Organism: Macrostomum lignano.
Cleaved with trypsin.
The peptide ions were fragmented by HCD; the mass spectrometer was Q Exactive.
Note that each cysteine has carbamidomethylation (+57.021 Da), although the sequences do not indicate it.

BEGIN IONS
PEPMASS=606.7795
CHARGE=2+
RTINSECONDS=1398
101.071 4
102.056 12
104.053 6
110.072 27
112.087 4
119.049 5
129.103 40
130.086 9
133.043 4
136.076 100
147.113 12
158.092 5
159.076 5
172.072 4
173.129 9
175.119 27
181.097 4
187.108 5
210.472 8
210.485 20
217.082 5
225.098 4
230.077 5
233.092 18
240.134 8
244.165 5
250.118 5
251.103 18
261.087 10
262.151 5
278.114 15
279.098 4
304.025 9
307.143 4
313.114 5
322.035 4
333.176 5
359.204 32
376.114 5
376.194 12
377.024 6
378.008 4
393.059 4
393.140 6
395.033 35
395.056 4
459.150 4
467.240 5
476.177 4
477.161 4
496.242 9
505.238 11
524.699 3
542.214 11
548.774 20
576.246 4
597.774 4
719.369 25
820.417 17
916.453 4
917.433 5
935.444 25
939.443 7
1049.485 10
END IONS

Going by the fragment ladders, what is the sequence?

With m/z 606.7795 and charge 2+, the precursor has a neutral mass of 1211.544 Da.

Reading from the C-terminal end, the y series starts at water plus a proton (19.018):
y1 175.119: +156.101 = R
y2 262.151: +87.032 = S
y3 376.194: +114.043 = N
y4 505.238: +129.044 = E
y6 719.369: +214.131 = maybe L/I + T; order not shown
y7 820.417: +101.048 = T
y8 935.444: +115.027 = D
y9 1049.485: +114.041 = N
From the end of the y ladder to the whole peptide (MH+): 163.07 = Y

b series (read from the N-terminus; start 1.007, a proton):
b2 278.114: +277.107 = maybe N + Y; order not shown
b3 393.140: +115.026 = D

These steps get as far as YNDT[gap 214.131]ENSR, leaving the gaps open.

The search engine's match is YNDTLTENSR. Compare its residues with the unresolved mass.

LT accounts for the 214.131 gap (calc. 214.132).
The whole peptide comes to 1211.542 Da, against 1211.544 measured.

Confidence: 99%
Fragment assignments: 102.056 [Imm-E], 112.087 [Imm-R-NH3], 136.076 [Imm-Y], 158.092 [y1-NH3], 175.119 [y1], 217.082 [int(DT)], 230.077 [int(ND)], 250.118 [a2], 261.087 [b2-NH3], 262.151 [y2], 278.114 [b2], 376.114 [b3-NH3], 376.194 [y3], 393.140 [b3], 476.177 [b4-H2O], 477.161 [b4-NH3], 505.238 [y4], 597.774 [precursor-H2O++], 719.369 [y6], 820.417 [y7], 917.433 [y8-H2O], 935.444 [y8], 1049.485 [y9]